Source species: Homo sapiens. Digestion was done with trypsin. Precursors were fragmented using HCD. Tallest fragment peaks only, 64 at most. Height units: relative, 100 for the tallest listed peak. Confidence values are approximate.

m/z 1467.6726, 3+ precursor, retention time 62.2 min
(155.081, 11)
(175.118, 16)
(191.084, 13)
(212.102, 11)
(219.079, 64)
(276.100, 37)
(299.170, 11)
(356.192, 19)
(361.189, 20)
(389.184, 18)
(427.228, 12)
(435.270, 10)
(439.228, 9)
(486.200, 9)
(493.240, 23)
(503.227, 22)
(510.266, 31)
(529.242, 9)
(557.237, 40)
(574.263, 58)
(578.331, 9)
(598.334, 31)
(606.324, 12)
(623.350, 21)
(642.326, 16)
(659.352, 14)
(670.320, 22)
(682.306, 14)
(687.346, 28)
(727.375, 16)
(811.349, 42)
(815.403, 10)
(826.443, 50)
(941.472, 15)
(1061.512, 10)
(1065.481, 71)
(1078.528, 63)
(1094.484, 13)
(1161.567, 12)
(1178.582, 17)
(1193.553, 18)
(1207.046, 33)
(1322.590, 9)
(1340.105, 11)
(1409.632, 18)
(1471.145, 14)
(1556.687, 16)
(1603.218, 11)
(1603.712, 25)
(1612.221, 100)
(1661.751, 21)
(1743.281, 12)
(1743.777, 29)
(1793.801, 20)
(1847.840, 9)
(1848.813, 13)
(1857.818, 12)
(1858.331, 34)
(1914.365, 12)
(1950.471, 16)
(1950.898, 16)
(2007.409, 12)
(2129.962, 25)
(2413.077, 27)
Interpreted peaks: 175.12 is y(1), 435.27 is y(3), 598.33 is y(4), 727.38 is y(5), 826.44 is y(6), 941.47 is y(7), 1078.53 is y(8), 1193.55 is y(9), 1322.59 is y(10), 1409.63 is y(11), 1556.69 is y(12), 2129.96 is y(17), 1065.48 is y(17)^2, 2413.08 is y(19), 1207.05 is y(19)^2, 1340.11 is y(21)^2, 1612.22 is y(25)^2, 1661.75 is y(26)^2, 1743.28 is y(27)^2, 1793.80 is y(28)^2, 1857.82 is y(29)^2, 1914.37 is y(30)^2, 219.08 is b(2), 276.10 is b(3), 389.18 is b(4), 503.23 is b(5), 574.26 is b(6), 687.35 is b(7), 815.40 is b(8), 1178.58 is b(11), 1603.22 is y(25)-H2O^2, 1603.71 is y(25)-NH3^2, 1848.81 is y(29)-H2O^2, 155.08 is b(2)-CH4SO, 212.10 is b(3)-CH4SO, 439.23 is b(5)-CH4SO, 486.20 is b(5)-NH3, 510.27 is b(6)-CH4SO, 557.24 is b(6)-NH3, 623.35 is b(7)-CH4SO, 670.32 is b(7)-NH3, 1061.51 is b(10)-H2O, 1161.57 is b(11)-NH3, 191.08 is a(2), 361.19 is a(4), 659.35 is a(7), 299.17 is int. LNA, 356.19 is int. AGLN, 427.23 is int. NAIQ, 682.31 is int. PWNFH, 811.35 is int. PWNFHE, 1743.78 is y(27)^2+i, 1858.33 is y(29)^2+i
Best hit: M[Oxidation]AGLNAIQTYVPWNFHEPWPGQYQFSEDHDVEYFLR [very strong]
PTMs: oxidation on M1; Elemental formula: C205H278N50O58S; Mass error: -2.3 ppm; Explained intensity: 90%; Bonds covered: 24 of 35; Source protein: Beta-galactosidase (GLB1, P16278); Taxon: Homo sapiens; Measured neutral mass: 4399.996 Da